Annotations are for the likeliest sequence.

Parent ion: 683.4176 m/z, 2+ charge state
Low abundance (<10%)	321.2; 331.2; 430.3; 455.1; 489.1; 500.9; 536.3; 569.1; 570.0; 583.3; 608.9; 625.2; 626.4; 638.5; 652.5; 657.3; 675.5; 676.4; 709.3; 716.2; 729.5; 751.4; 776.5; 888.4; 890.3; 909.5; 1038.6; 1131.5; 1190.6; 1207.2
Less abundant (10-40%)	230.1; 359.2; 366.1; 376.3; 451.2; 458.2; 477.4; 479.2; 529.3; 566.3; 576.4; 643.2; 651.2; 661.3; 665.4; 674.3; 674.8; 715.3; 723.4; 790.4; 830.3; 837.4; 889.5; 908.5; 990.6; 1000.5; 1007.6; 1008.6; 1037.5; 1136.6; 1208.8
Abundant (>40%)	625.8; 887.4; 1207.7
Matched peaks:
* 376.3 = y1
* 477.4 = y2
* 576.4 = y3
* 723.4 = y4
* 837.4 = y5
* 908.5 = y6
* 1007.6 = y7
* 359.2 = b1
* 458.2 = b2
* 529.3 = b3
* 643.2 = b4
* 790.4 = b5
* 889.5 = b6
* 625.2 = b4-H2O
* 626.4 = b4-NH3
* 331.2 = a1
* 430.3 = a2
* 990.6 = b7 or y7-NH3
* 674.8 = p-H2O^2
* 890.3 = b6 iso1
* 909.5 = y6 iso1
* 1008.6 = y7 iso1
Peptide: [TMT6plex]-EVANFVTK[TMT6plex] (near certain, 99%)
Chemical formula: C57[13C]8H106N12[15N]2O17 | Monoisotopic mass: 1364.8069 Da | Share of listed intensity explained: 34% | Protein match: Sugar phosphatase YidA (yidA, P0A8Y5) | Residues: 246-253 | Organism: Escherichia coli | Residues whose order the peaks leave open: none

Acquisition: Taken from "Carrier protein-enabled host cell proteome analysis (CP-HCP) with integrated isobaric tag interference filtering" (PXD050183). The sample analysed here came from Escherichia coli. Experimental condition: strain: DH5-alpha; material: cell lysate digest; medium: LB broth. Digest: trypsin. Acquired on Orbitrap Fusion with CID. MS2 resolution: low (0.5 m/z tolerance).